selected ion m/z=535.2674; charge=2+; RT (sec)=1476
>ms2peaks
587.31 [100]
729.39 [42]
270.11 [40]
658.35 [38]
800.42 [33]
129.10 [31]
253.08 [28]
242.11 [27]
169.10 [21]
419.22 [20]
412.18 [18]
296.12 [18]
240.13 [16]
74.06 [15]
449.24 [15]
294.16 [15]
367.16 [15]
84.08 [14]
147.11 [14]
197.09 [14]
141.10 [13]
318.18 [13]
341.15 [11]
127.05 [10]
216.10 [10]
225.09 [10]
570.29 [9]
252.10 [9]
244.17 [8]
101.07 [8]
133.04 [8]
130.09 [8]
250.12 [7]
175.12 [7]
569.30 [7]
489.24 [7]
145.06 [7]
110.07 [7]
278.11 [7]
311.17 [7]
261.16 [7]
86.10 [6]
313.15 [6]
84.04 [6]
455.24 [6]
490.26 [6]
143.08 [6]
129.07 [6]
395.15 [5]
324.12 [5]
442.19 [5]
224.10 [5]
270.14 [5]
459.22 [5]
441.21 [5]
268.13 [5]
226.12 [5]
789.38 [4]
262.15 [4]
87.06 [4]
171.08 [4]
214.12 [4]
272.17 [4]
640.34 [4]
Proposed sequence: (+57.02)-DPAAAPATGNK
P(correct): 0.70
Other contenders: D(+57.02)PAAAPATGNK (0.15)
Identified fragments (top candidate):
74.06 → imm T
84.08 → imm K-NH3
87.06 → imm N
129.10 → y1-H2O+
130.09 → y1-NH3+
141.10 → int(PA-CO)
143.08 → int(AA)
145.06 → a1+
147.11 → y1+
169.10 → int(PA)
214.12 → int(AAA)
240.13 → int(PAA)
242.11 → a2+
252.10 → b2-H2O+
261.16 → y2+
270.11 → b2+
270.14 → int(PAT)
294.16 → y6++
311.17 → int(PAAA)
313.15 → a3+
318.18 → y3+
341.15 → b3+
412.18 → b4+
419.22 → y4+
441.21 → int(PATGN)
449.24 → y10++
490.26 → y5+
569.30 → y6-H2O+
570.29 → y6-NH3+
587.31 → y6+
640.34 → y7-H2O+
658.35 → y7+
729.39 → y8+
800.42 → y9+

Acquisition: The analysed material came from Mus musculus. The sample: genotype: wild type. Proteins were subjected to digestion with trypsin. Spectra were recorded on Q Exactive Plus using HCD fragmentation.